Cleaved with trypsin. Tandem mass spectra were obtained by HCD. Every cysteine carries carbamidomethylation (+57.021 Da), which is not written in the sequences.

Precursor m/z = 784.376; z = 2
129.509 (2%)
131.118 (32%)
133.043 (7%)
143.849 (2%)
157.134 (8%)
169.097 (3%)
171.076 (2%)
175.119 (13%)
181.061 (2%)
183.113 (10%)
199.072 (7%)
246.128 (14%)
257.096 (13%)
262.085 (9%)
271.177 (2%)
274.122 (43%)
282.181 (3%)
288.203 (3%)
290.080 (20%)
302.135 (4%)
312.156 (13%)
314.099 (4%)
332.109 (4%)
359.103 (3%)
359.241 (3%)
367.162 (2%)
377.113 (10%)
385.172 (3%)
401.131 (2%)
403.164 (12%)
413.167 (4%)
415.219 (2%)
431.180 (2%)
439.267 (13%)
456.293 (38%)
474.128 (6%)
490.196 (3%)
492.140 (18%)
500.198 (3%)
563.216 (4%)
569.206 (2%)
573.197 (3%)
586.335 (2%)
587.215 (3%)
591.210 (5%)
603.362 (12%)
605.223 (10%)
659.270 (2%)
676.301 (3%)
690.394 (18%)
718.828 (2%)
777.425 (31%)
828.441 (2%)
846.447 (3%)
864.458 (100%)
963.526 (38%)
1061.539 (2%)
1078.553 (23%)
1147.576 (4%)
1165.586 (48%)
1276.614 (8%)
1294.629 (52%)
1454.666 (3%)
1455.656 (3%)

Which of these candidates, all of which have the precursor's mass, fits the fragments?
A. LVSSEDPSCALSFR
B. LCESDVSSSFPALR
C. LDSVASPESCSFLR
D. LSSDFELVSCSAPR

B fits best. How many b and y ions does each candidate match? 2 for A, 17 for B, 4 for C and 3 for D.

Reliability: 0.99
Fragment annotation: 864.458 -> y8, 1294.629 -> y12, 1165.586 -> y11, 274.122 -> b2, 456.293 -> y4, 963.526 -> y9, 777.425 -> y7, 1078.553 -> y10, 290.080 -> int(CE), 492.140 -> int(CESD), 690.394 -> y6, 246.128 -> a2, 439.267 -> y4-NH3, 175.119 -> y1, 603.362 -> y5, 403.164 -> b3, 377.113 -> int(CES), 605.223 -> b5, 262.085 -> int(CE-CO), 1276.614 -> y12-H2O, 133.043 -> Imm-C(cam), 314.099 -> int(ESD-H2O), 1147.576 -> y11-H2O, 332.109 -> int(ESD), 302.135 -> int(SDV), 359.103 -> int(CES-H2O), 846.447 -> y8-H2O, 587.215 -> b5-H2O, 490.196 -> b4, 359.241 -> y3, 282.181 -> int(PAL), 169.097 -> int(PA), 1454.666 -> y13, 288.203 -> y2, 271.177 -> y2-NH3, 586.335 -> y5-NH3, 718.828 -> y13-H2O²⁺, 431.180 -> int(ESDV)